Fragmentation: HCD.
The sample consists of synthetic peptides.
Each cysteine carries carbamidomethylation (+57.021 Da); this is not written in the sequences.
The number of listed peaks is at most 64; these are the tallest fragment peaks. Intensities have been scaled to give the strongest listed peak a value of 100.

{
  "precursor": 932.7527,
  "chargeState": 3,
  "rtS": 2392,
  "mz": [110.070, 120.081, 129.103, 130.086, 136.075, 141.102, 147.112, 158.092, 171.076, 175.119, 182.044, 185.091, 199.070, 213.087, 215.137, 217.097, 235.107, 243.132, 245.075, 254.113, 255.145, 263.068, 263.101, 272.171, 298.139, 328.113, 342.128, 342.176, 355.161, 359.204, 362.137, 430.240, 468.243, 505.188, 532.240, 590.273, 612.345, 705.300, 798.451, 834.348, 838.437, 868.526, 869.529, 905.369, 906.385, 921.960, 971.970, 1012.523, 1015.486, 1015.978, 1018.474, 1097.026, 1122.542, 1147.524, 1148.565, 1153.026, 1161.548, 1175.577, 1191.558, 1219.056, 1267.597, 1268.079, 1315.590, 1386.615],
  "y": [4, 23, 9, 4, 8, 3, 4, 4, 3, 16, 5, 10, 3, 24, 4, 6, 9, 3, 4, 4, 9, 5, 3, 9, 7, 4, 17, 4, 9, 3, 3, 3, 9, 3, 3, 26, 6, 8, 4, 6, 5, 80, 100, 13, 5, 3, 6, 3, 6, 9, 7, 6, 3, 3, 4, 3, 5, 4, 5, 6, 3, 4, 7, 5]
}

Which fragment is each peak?
175.119 (y1), 272.171 (y2), 359.204 (y3), 430.240 (y4), 590.273 (y5), 705.300 (y6), 834.348 (y7), 905.369 (y8), 1018.474 (y9), 1147.524 (y10), 1315.590 (y12), 1386.615 (y13), 971.970 (y18(2+)), 1015.486 (y19(2+)), 1097.026 (y20(2+)), 1161.548 (y21(2+)), 1219.056 (y22(2+)), 1267.597 (y23(2+)), 263.101 (b2), 158.092 (y1-NH3), 255.145 (y2-NH3), 342.176 (y3-NH3), 1153.026 (y21-NH3(2+)), 235.107 (a2), 298.139 (internal EAP), 328.113 (internal DPD), 342.128 (internal PDE), 120.081 (immonium F), 136.075 (immonium Y)

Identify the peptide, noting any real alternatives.
  FDPDEYSTAVREAPAELAEDCASPR - 99%

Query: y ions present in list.
y1, y2, y3, y4, y5, y6, y7, y8, y9, y10, y12, y13, y18, y19, y20, y21, y22 and y23.

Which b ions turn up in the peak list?
b2.

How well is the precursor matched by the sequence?
Taking 932.7521 as the calculated m/z, the error equals +0.6 ppm.

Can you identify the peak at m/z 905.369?
m/z 905.369: y8, the last 8 residues (AEDCASPR), charge 1+.